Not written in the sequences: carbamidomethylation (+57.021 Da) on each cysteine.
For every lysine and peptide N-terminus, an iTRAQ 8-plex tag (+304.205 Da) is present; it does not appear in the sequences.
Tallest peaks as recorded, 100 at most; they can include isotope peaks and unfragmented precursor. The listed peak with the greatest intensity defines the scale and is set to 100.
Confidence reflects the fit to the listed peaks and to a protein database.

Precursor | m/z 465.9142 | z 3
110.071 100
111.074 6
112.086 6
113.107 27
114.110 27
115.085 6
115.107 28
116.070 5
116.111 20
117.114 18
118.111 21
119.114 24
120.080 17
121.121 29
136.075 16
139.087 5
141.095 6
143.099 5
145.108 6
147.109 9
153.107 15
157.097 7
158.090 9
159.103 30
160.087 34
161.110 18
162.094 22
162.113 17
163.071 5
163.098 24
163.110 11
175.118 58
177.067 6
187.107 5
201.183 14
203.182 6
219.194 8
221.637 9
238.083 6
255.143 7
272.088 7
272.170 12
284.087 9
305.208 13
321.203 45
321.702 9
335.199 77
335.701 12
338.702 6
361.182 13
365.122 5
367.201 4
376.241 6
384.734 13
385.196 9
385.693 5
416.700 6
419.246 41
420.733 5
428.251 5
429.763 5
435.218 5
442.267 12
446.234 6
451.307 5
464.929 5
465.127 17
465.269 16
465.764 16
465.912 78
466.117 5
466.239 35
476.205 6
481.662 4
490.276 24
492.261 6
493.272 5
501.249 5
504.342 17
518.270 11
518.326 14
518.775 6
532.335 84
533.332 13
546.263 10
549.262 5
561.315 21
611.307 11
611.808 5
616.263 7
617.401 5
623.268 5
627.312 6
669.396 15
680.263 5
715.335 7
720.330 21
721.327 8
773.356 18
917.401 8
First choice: AGSRPFDADR
Est. probability: 90%
Calculated monoisotopic mass: 1394.7209 Da; Precursor mass error: -0.1 ppm; Residues the ladder does not order: G2-R4, A8-D9
Ions assigned: immonium R-NH3 (112.086), tag reporter (113.107), tag reporter (114.110), tag reporter (115.107), tag reporter (116.111), tag reporter (117.114), tag reporter (118.111), tag reporter (119.114), tag reporter (121.121), y1-NH3 (158.090), y1 (175.118), cleaved tag (305.208), b4^2 (338.702), y3 (361.182), b1 (376.241), prec^3 (465.912), y4 (476.205), b7^2 (518.270), b7^2 isotope (518.775), b9^2 (611.307), b9^2 isotope (611.808), y5 (623.268), y6 (720.330), y6 isotope (721.327)

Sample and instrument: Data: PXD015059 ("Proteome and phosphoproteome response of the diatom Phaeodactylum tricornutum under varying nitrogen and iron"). Sample source (organism): Phaeodactylum tricornutum. The sample: material: cells. Digestion was done with trypsin. Measured on LTQ Orbitrap Velos.